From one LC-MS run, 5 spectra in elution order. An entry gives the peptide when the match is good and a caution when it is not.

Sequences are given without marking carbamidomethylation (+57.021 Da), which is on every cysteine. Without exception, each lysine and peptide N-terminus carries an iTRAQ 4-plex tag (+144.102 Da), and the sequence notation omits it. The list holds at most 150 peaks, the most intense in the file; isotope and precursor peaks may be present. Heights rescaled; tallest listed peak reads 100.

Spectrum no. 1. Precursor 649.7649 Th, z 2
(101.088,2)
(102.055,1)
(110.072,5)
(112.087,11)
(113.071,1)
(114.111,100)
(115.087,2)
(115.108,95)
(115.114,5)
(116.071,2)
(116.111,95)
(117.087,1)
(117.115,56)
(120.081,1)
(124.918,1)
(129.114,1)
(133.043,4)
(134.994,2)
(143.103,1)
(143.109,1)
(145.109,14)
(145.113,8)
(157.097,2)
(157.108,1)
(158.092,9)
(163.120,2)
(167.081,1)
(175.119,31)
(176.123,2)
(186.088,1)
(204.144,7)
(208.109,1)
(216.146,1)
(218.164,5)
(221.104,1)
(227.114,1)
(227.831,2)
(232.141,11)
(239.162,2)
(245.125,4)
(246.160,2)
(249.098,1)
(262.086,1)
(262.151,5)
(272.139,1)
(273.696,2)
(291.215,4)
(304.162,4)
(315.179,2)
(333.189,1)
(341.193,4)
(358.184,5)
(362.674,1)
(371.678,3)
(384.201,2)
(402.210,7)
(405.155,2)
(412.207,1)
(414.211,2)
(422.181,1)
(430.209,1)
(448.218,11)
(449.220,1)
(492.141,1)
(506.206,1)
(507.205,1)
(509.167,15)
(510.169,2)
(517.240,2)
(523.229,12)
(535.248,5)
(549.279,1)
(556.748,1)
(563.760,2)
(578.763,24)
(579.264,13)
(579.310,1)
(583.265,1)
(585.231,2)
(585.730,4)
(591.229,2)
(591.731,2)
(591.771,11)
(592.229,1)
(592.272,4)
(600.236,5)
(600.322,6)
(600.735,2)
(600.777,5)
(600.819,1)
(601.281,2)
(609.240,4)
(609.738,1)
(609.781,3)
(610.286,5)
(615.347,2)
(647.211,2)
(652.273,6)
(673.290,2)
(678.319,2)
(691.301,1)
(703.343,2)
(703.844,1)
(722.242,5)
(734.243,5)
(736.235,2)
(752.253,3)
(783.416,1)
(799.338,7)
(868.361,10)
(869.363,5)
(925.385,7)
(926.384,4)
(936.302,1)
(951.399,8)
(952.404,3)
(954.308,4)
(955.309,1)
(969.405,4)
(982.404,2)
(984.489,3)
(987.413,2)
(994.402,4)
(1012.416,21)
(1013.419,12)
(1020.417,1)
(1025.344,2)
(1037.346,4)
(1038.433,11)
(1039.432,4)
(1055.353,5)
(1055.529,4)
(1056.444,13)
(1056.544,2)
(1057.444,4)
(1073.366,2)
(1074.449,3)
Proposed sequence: STS[Phospho]FETCSR, confident
PTMs: phosphorylation on S3 | Share of listed intensity explained: 59% | Bond coverage: 8 of 8
Matched peaks: 114.111 (tag reporter) | 115.108 (tag reporter) | 116.111 (tag reporter) | 117.115 (tag reporter) | 175.119 (y1) | 145.109 (intact tag) | 523.229 (y4) | 232.141 (b1) | 112.087 (Imm-R-NH3) | 868.361 (y7-H3PO4) | 158.092 (y1-NH3) | 799.338 (y6) | 204.144 (a1) | 402.210 (b3-H3PO4) | 652.273 (y5) | 115.114 (tag reporter) | 600.777 (prec-H3PO4²⁺) | 869.363 (y7-H3PO4 isotope) | 262.151 (y2) | 133.043 (Imm-C(cam)) | 245.125 (y2-NH3) | 969.405 (y8-H3PO4) | 601.281 (prec-H3PO4²⁺ isotope) | 405.155 (y3-NH3) | 678.319 (b5-H3PO4) | 176.123 (y1 isotope) | 315.179 (b2-H2O) | 157.108 (y1-H2O) | 120.081 (Imm-F) | 422.181 (y3) | 549.279 (b4-H3PO4) | 333.189 (b2) | 506.206 (y4-NH3) | 102.055 (Imm-E) | 129.114 (Imm-R)

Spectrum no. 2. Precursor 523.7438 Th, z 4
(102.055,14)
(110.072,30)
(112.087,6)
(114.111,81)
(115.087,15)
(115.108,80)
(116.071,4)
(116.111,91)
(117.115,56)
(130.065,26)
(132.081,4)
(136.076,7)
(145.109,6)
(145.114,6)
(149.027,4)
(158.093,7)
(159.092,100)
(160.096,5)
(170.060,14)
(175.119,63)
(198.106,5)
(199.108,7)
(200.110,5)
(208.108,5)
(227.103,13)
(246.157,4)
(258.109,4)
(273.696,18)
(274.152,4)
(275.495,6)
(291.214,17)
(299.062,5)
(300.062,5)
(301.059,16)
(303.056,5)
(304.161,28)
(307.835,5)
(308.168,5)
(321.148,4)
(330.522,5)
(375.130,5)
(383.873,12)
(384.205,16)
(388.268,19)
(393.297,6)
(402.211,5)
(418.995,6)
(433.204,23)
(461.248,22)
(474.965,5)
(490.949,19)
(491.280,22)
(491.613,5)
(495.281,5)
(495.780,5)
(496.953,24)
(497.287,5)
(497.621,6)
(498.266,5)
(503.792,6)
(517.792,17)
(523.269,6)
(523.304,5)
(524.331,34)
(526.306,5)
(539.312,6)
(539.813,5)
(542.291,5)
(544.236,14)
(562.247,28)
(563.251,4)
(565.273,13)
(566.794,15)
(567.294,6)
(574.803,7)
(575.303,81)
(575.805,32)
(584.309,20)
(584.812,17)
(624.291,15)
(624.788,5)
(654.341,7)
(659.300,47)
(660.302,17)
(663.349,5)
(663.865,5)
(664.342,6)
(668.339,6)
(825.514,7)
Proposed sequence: RGHGS[Phospho]RGSLDWPEEER, tentative / RGHGSRGS[Phospho]LDWPEEER, tentative
Matched peaks under the best match: 159.092 (Imm-W) | 116.111 (tag reporter) | 114.111 (tag reporter) | 575.303 (b10-H3PO4²⁺) | 115.108 (tag reporter) | 175.119 (y1) | 117.115 (tag reporter) | 659.300 (y5) | 575.805 (b10-H3PO4²⁺ isotope) | 110.072 (Imm-H) | 304.161 (y2) | 562.247 (y4) | 433.204 (y3) | 461.248 (b8-H3PO4²⁺) | 660.302 (y5 isotope) | 517.792 (b9-H3PO4²⁺) | 624.291 (b10²⁺) | 102.055 (Imm-E) | 544.236 (y4-H2O) | 227.103 (int PE) | 158.093 (y1-NH3) | 199.108 (int PE-CO) | 145.109 (intact tag) | 112.087 (Imm-R-NH3) | 668.339 (b11-H3PO4²⁺) | 624.788 (b10²⁺ isotope) | 160.096 (Imm-W isotope) | 563.251 (y4 isotope) | 321.148 (y5-H2O²⁺)

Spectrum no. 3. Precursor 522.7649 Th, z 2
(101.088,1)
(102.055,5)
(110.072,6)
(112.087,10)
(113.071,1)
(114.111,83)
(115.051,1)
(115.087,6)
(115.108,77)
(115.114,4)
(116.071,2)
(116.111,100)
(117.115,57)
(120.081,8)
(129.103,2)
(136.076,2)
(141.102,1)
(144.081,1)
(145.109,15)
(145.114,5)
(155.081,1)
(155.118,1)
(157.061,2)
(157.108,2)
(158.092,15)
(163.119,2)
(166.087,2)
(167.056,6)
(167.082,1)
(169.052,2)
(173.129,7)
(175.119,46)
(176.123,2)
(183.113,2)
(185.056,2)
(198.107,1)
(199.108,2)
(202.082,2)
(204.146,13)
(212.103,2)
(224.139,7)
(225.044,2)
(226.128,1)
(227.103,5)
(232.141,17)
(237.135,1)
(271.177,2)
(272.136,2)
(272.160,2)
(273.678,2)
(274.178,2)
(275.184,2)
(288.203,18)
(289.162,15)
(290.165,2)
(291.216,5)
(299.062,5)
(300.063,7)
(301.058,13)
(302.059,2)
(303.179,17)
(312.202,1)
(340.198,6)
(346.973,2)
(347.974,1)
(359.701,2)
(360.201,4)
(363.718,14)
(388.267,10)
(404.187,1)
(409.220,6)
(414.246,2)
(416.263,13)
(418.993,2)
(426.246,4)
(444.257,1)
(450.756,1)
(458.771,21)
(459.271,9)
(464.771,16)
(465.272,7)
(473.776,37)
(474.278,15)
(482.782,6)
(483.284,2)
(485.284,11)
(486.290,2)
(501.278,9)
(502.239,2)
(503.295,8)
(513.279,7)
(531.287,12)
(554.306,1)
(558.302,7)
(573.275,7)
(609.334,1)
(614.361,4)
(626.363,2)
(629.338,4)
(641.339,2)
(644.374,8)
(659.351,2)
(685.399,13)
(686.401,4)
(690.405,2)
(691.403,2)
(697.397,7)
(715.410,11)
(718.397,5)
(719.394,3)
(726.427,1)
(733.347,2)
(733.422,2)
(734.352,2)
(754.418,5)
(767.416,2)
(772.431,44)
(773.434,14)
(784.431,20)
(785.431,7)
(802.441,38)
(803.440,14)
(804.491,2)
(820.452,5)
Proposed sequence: SALSSS[Phospho]LR, fairly confident / SALSS[Phospho]SLR, doubtful
PTMs: phosphorylation on S6 | Share of listed intensity explained: 61% | Bond coverage: 6 of 7
Matched peaks under the best match: 116.111 (tag reporter) | 114.111 (tag reporter) | 115.108 (tag reporter) | 117.115 (tag reporter) | 175.119 (y1) | 772.431 (b7-H3PO4) | 473.776 (prec-H3PO4²⁺) | 288.203 (y2) | 303.179 (b2) | 232.141 (b1) | 145.109 (intact tag) | 474.278 (prec-H3PO4²⁺ isotope) | 158.092 (y1-NH3) | 773.434 (b7-H3PO4 isotope) | 204.146 (a1) | 416.263 (b3) | 531.287 (y5-H3PO4) | 485.284 (b4-H2O) | 715.410 (y7-H3PO4) | 388.267 (a3) | 112.087 (Imm-R-NH3) | 644.374 (y6-H3PO4) | 503.295 (b4) | 115.114 (tag reporter) | 157.108 (y1-H2O) | 275.184 (a2) | 176.123 (y1 isotope) | 659.351 (b6-H3PO4) | 272.160 (int ALS) | 271.177 (y2-NH3) | 486.290 (b4-H2O isotope) | 444.257 (y4-H3PO4)

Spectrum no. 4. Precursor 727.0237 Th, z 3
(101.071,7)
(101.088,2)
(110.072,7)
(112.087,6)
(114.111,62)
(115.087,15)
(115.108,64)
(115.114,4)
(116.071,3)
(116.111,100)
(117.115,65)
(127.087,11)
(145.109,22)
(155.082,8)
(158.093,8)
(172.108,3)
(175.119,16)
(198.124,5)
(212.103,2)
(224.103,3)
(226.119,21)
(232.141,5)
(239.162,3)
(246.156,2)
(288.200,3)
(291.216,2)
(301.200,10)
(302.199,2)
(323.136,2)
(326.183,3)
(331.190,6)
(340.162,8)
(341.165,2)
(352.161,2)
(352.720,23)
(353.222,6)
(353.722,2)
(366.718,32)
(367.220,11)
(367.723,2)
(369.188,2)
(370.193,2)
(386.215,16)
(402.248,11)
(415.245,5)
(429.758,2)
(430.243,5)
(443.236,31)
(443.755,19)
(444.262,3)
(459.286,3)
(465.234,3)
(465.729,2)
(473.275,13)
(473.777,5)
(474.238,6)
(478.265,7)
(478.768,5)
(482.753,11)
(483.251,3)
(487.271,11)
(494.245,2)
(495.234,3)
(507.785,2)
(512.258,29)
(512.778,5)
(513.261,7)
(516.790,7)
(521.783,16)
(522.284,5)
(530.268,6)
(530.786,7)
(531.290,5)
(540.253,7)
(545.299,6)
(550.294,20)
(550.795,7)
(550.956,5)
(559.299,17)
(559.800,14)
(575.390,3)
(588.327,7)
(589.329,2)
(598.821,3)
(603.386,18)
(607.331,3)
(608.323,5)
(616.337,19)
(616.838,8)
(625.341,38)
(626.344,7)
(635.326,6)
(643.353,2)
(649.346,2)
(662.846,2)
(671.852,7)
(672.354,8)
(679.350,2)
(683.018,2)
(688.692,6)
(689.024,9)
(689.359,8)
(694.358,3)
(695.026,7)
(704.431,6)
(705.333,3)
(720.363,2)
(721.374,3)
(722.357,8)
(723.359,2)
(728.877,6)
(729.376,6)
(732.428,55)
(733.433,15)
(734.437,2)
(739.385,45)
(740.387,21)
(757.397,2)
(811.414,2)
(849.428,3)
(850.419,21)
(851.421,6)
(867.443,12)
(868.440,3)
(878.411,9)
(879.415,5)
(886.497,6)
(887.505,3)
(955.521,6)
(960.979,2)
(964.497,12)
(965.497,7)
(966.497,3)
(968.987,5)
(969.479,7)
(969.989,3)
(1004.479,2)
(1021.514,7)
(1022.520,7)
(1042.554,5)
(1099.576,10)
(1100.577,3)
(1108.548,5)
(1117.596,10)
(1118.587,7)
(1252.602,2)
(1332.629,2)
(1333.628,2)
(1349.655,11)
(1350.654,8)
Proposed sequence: WKEPGSSGPQNLS[Phospho]GPGGR, confident
PTMs: phosphorylation on S13 | Share of listed intensity explained: 75% | Bond coverage: 14 of 17
Matched peaks: 116.111 (tag reporter) | 117.115 (tag reporter) | 115.108 (tag reporter) | 114.111 (tag reporter) | 732.428 (b3) | 739.385 (y8-H3PO4) | 625.341 (y7-H3PO4) | 366.718 (b3²⁺) | 443.236 (y5) | 512.258 (y6-H3PO4) | 145.109 (intact tag) | 740.387 (y8-H3PO4 isotope) | 226.119 (int PQ) | 550.294 (b8-H2O²⁺) | 443.755 (b5²⁺) | 603.386 (b2) | 559.299 (b8²⁺) | 175.119 (y1) | 521.783 (b7-H2O²⁺) | 386.215 (y4) | 733.433 (b3 isotope) | 559.800 (b8²⁺ isotope) | 867.443 (y9-H3PO4) | 964.497 (y10-H3PO4) | 402.248 (int KE) | 482.753 (y10-H3PO4²⁺) | 487.271 (b6²⁺) | 127.087 (int PG-CO) | 1349.655 (y15-H3PO4) | 367.220 (b3²⁺ isotope) | 1117.596 (b8) | 1099.576 (b8-H2O) | 1350.654 (y15-H3PO4 isotope) | 340.162 (int PQN) | 155.082 (int PG) | 158.093 (y1-NH3) | 672.354 (b10²⁺ isotope) | 671.852 (b10²⁺) | 478.265 (b6-H2O²⁺) | 513.261 (y6-H3PO4 isotope) | 626.344 (y7-H3PO4 isotope) | 965.497 (y10-H3PO4 isotope) | 550.795 (b8-H2O²⁺ isotope) | 101.071 (Imm-Q) | 1021.514 (y11-H3PO4) | 530.786 (b7²⁺) | 1022.520 (y11-H3PO4 isotope) | 886.497 (b5) | 704.431 (a3) | 729.376 (b11²⁺ isotope) | 112.087 (Imm-R-NH3) | 955.521 (b6-H2O) | 331.190 (b1) | 728.877 (b11²⁺) | 1108.548 (y12-H3PO4) | 531.290 (b7²⁺ isotope) | 522.284 (b7-H2O²⁺ isotope) | 1042.554 (b7-H2O) | 478.768 (b6-H2O²⁺ isotope) | 198.124 (int PQ-CO) | 415.245 (b4²⁺) | 232.141 (y2) | 115.114 (tag reporter) | 575.390 (a2) | 694.358 (prec-H3PO4³⁺) | 868.440 (y9-H3PO4 isotope) | 598.821 (b9-H2O²⁺) | 483.251 (y10-H3PO4²⁺ isotope) | 1100.577 (b8-H2O isotope) | 966.497 (y10-H3PO4 2nd isotope) | 887.505 (b5 isotope) | 369.188 (y4-NH3) | 662.846 (b10-H2O²⁺) | 341.165 (int PQN isotope) | 212.103 (int GPG) | 720.363 (b11-NH3²⁺) | 367.723 (b3²⁺ 2nd isotope) | 302.199 (b2²⁺) | 1252.602 (y14-H3PO4) | 734.437 (b3 2nd isotope)

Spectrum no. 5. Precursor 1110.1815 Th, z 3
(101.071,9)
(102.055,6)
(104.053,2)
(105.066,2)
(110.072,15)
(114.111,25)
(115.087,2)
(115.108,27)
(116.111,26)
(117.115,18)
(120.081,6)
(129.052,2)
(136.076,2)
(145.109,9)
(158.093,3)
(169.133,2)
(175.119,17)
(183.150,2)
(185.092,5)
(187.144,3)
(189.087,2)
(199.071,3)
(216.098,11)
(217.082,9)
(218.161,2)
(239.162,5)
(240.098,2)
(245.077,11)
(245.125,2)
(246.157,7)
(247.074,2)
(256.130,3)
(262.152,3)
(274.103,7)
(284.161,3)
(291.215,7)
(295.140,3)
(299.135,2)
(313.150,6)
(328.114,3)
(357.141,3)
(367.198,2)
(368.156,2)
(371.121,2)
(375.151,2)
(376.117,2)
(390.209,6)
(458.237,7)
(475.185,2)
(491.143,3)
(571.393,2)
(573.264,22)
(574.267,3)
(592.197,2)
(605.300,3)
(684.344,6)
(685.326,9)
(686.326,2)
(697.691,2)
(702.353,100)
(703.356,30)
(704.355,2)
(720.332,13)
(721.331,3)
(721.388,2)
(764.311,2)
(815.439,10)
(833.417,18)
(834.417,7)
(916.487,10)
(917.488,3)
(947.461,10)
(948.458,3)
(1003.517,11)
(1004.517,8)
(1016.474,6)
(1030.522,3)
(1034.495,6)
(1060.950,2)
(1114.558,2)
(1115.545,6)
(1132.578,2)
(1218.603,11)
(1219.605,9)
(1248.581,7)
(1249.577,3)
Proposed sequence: TPDDFLNSVDEMDTGDTISQSTLPSQQSR, confident
PTMs: only the fixed ones | Share of listed intensity explained: 88% | Bond coverage: 17 of 28
Matched peaks: 702.353 (y6) | 703.356 (y6 isotope) | 115.108 (tag reporter) | 116.111 (tag reporter) | 114.111 (tag reporter) | 573.264 (b4) | 833.417 (b6) | 117.115 (tag reporter) | 175.119 (y1) | 720.332 (b5) | 1003.517 (y9) | 216.098 (int SQ) | 245.077 (int DE) | 1218.603 (y11) | 947.461 (b7) | 815.439 (y7) | 916.487 (y8) | 685.326 (y6-NH3) | 1219.605 (y11 isotope) | 101.071 (Imm-Q) | 217.082 (int DT) | 145.109 (intact tag) | 1004.517 (y9 isotope) | 274.103 (int DTG) | 458.237 (b3) | 1248.581 (b10) | 834.417 (b6 isotope) | 246.157 (b1) | 390.209 (y3) | 684.344 (y6-H2O) | 102.055 (Imm-E) | 120.081 (Imm-F) | 1034.495 (b8) | 313.150 (int PSQ) | 1115.545 (b9-H2O) | 1016.474 (b8-H2O) | 185.092 (int PS) | 328.114 (int PDD) | 199.071 (int DT-H2O) | 1249.577 (b10 isotope) | 948.458 (b7 isotope) | 721.331 (b5 isotope) | 491.143 (int DEMD) | 295.140 (int PSQ-H2O) | 917.488 (y8 isotope) | 605.300 (y5) | 262.152 (y2) | 574.267 (b4 isotope) | 158.093 (y1-NH3) | 704.355 (y6 2nd isotope) | 104.053 (Imm-M) | 1114.558 (y10-NH3) | 475.185 (int PDDF) | 247.074 (int MD) | 189.087 (int ST) | 686.326 (y6-NH3 isotope) | 375.151 (int TGDT) | 376.117 (int DEM) | 218.161 (a1) | 245.125 (y2-NH3)

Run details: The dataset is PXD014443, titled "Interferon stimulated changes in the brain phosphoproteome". Source organism: Mus musculus. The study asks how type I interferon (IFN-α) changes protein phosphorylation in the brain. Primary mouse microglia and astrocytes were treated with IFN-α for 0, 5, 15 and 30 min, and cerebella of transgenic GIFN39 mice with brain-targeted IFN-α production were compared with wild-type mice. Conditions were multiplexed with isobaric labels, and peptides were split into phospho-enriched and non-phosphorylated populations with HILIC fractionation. Conditions of this sample: material: primary astrocytes; extract: singly phosphorylated peptides; fraction: 2. Proteolysis was carried out with trypsin. The instrument was Q Exactive.